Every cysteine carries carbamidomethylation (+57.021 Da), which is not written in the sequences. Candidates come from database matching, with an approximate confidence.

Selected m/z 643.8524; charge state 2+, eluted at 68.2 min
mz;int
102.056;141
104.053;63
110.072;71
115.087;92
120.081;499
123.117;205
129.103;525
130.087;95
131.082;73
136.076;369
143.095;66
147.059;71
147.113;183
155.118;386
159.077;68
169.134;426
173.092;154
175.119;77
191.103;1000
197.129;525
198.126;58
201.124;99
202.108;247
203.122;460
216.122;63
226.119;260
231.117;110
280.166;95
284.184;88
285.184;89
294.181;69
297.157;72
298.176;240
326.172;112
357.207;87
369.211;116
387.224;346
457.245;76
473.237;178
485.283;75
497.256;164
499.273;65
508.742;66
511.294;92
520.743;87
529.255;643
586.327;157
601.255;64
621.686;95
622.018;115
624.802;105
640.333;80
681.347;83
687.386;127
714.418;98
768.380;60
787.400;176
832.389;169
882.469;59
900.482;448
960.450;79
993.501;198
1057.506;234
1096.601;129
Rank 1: ADKPVEFLPVTA
P(correct): 99%
Mods: none | Calculated mass: 1285.6918 Da | Precursor error: -1.2 ppm | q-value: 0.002 | Source protein: 60S ribosomal protein L13 (Esi_0084_0036, D7G7K6) | Location: 159-170 | Species: Ectocarpus siliculosus | Cleavage: one end was not made by the enzyme | Order not fixed by the main ion series: A1-V5, T11-A12
Peak identities: 191.103 (y2) | 120.081 (F immonium) | 900.482 (b8) | 387.224 (y4) | 298.176 (int PVT) | 473.237 (int PVEF) | 787.400 (b7) | 586.327 (int PVEFL) | 173.092 (y2-H2O) | 102.056 (E immonium) | 1096.601 (b10) | 369.211 (y4-H2O) | 326.172 (int PVE) | 280.166 (int PVT-H2O) | 511.294 (b5) | 640.333 (b6) | 297.157 (b3-H2O) | 159.077 (a2) | 499.273 (b9++) | 882.469 (b8-H2O)

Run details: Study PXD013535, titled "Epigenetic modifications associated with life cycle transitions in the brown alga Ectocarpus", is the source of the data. Material from Ectocarpus siliculosus was analysed. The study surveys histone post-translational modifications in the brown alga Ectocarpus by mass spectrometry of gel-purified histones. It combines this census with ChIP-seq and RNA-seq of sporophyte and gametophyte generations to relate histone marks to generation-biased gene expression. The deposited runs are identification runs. Sample conditions: strain: Ec32; material: histones from isolated nuclei; extract: acid-extracted histones, SDS-PAGE gel band, protease digest. The protease here was trypsin. How were the spectra acquired? On Q Exactive HF-X, using HCD.